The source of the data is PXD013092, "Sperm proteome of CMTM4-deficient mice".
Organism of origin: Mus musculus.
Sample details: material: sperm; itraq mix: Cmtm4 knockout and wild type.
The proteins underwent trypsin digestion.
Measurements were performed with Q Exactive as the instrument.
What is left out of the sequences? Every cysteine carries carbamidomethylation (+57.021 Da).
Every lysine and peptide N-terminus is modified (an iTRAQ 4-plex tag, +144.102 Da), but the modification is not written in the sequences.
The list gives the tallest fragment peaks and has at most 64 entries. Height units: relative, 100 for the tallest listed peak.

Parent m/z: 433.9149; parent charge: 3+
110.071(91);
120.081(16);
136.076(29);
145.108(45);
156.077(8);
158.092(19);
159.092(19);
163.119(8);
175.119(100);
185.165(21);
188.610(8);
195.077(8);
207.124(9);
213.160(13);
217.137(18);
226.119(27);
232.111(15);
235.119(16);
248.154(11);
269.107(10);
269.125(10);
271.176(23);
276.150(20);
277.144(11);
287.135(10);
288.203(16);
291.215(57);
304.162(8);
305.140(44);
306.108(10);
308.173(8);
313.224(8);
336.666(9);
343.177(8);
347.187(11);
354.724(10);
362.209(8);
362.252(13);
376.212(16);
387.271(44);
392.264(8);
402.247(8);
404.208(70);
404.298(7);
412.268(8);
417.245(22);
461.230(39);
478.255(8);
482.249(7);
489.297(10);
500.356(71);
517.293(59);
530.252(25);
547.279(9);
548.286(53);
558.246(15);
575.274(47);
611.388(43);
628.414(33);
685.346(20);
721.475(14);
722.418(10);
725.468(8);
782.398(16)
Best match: MANNPQIVIR
Certainty: 99%
Other contenders: n/a
Elemental formula: C53[13C]3H98N17[15N]O15S
Mass error: -1.7 ppm
Protein match: Isoform 7 of Septin-4 (Septin4, P28661-7)
Residues: 244-253
Observed mass: 1298.723 Da
Labelled peaks: 145.108 is intact tag; 158.092 is y1-NH3; 175.119 is y1; 248.154 is a1; 271.176 is y2-NH3; 276.150 is b1; 288.203 is y2; 347.187 is b2; 354.724 is y6-NH3 2+; 387.271 is y3; 461.230 is b3; 500.356 is y4; 547.279 is a4; 558.246 is b4-NH3; 575.274 is b4; 611.388 is y5-NH3; 628.414 is y5; 725.468 is y6